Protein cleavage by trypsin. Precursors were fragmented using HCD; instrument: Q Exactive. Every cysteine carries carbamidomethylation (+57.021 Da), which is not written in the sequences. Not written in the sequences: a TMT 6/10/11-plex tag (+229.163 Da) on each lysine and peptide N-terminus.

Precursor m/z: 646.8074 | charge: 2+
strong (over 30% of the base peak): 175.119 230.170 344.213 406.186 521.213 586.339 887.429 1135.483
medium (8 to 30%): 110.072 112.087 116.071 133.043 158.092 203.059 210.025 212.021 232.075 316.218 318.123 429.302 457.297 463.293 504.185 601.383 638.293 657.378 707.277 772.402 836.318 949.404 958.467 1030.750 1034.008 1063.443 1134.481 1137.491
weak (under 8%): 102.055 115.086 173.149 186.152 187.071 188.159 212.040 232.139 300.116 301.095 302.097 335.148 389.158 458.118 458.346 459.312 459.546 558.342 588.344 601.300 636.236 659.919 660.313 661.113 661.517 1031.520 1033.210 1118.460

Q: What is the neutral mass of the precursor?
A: It is 1291.600 Da, since (m/z − 1.00728) × 2 gives that value.

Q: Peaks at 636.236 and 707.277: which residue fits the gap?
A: They sit 71.041 apart, and that matches alanine (A) (residue mass 71.037).

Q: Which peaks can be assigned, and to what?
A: 175.119 is y(1) | 335.148 is y(2) | 406.186 is y(3) | 521.213 is y(4) | 636.236 is y(5) | 707.277 is y(6) | 836.318 is y(7) | 949.404 is y(8) | 344.213 is b(1) | 457.297 is b(2) | 586.339 is b(3) | 657.378 is b(4) | 772.402 is b(5) | 887.429 is b(6) | 958.467 is b(7) | 158.092 is y(1)-NH3 | 318.123 is y(2)-NH3 | 389.158 is y(3)-NH3 | 504.185 is y(4)-NH3 | 316.218 is a(1) | 429.302 is a(2) | 558.342 is a(3) | 638.293 is p-NH3^2 | 187.071 is internal-AD | 232.075 is internal-AC | 302.097 is internal-ADD | 102.055 is imm. E | 112.087 is imm. R-NH3 | 133.043 is imm. C(cam) | 230.170 is intact tag

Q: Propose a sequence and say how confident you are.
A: NLEADDACR
Posterior probability: 99%

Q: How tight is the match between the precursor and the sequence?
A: The theoretical m/z is 646.8088, which gives an error of -2.1 ppm.